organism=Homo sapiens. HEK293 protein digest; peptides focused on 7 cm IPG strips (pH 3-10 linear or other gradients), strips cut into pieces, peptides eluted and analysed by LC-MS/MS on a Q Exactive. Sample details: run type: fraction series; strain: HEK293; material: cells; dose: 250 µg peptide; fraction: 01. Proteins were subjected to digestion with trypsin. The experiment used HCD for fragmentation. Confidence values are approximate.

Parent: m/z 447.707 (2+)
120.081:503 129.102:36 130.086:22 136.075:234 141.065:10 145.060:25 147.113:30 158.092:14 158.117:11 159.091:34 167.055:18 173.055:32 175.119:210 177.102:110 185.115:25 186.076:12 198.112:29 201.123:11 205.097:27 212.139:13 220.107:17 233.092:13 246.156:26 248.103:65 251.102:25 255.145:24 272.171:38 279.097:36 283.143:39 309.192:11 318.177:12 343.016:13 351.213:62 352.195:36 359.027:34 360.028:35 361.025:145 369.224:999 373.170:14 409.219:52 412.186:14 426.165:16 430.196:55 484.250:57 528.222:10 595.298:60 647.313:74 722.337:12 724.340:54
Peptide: (carb)-GFYDPPR - 0.99
PTMs: carbamylation on the N-terminus
Theoretical neutral mass: 893.4032 Da
Intensity explained: 70%
Source protein: Heterogeneous nuclear ribonucleoprotein H3 (HNRNPH3, P31942)
Protein positions: 98-104
Taxon: Homo sapiens
Precursor neutral mass: 893.399 Da
Fragment ions:
mz,ion
175.119,y1
272.171,y2
369.224,y3
484.250,y4
647.313,y5
248.103,b2
158.092,y1-NH3
255.145,y2-NH3
351.213,y3-H2O
352.195,y3-NH3
220.107,a2
251.102,int YD-CO
279.097,int YD
426.165,int FYD
120.081,Imm-F
136.075,Imm-Y